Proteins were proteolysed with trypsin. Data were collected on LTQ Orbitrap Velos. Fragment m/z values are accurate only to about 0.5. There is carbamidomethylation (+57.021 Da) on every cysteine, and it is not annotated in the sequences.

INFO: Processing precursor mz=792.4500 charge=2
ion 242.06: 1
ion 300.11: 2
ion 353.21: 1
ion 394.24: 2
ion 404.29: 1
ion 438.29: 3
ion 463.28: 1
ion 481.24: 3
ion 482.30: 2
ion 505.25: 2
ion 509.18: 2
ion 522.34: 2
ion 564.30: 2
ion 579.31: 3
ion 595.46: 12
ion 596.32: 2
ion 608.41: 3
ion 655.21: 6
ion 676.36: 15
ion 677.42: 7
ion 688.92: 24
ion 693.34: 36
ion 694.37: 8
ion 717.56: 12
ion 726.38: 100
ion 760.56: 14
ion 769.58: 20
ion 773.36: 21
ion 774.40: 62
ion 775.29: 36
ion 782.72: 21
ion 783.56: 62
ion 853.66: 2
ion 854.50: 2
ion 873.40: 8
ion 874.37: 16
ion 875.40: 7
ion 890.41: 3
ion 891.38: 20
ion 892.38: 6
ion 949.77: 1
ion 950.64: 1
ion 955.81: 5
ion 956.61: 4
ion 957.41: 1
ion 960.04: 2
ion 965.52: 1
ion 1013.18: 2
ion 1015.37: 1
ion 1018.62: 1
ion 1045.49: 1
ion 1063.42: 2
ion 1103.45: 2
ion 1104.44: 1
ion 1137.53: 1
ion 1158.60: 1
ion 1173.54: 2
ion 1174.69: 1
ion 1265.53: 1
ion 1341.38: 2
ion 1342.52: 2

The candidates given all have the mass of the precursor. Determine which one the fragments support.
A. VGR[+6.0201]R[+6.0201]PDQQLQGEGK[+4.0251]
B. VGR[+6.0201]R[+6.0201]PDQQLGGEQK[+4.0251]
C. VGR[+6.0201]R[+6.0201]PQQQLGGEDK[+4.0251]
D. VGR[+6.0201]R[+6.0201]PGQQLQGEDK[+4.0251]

Answer: A, VGR[+6.0201]R[+6.0201]PDQQLQGEGK[+4.0251]. Looking at matched b and y ions, we get 11 for A, 8 for B, 6 for C and 8 for D.

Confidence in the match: firm, 99%
Annotation: 783.56 = prec-H2O^2+; 693.34 = b6; 688.92 = b12^2+; 891.38 = y8; 874.37 = y8-NH3; 676.36 = b6-NH3; 717.56 = b13^2+; 694.37 = b6 isotope; 873.40 = y8-H2O; 677.42 = b6-NH3 isotope; 875.40 = y8-NH3 isotope; 892.38 = y8 isotope; 481.24 = b4; 394.24 = y4